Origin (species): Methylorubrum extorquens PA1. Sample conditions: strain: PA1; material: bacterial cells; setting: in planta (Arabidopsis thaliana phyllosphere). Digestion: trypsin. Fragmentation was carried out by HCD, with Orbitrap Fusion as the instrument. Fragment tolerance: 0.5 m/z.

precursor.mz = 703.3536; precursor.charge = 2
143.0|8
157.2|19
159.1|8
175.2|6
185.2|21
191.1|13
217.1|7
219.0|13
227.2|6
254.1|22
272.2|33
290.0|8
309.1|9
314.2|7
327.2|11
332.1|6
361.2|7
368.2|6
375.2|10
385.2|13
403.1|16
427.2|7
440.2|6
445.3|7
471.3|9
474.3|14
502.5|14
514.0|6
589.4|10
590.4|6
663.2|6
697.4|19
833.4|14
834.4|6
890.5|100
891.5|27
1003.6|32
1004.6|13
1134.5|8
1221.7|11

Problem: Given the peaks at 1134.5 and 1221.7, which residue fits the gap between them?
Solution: Measured gap 87.2 versus residue mass 87.0: a match to serine (S).

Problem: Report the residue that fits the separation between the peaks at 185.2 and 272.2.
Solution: Gap 87.0: serine (S), residue mass 87.0.

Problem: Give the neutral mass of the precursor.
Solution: 1404.693 Da, i.e. (m/z − 1.00728) × 2.

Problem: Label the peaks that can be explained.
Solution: a2 or y1-H2O at 157.2 | y1 at 175.2 | b2 at 185.2 | b3-H2O at 254.1 | b3 at 272.2 | y3 at 361.2 | a4 at 375.2 | b4-H2O at 385.2 | b4 at 403.1 | y4 at 474.3 | y9^2 at 502.5 | y5 at 589.4 | y7 at 833.4 | y7+i at 834.4 | y8 at 890.5 | y8+i at 891.5 | y9 at 1003.6 | y9+i at 1004.6 | y10 at 1134.5 | y11 at 1221.7

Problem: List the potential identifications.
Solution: LASMLGEDDLSVR
Certainty: secure, 99%
Could also be: none close

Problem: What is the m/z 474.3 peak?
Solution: Assignment for m/z 474.3: y4, i.e. the last 4 residues (LSVR), charge 1+.

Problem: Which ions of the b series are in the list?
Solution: b2, b3 and b4.

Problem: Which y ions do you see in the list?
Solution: y1, y3, y4, y5, y7, y8, y9, y10 and y11.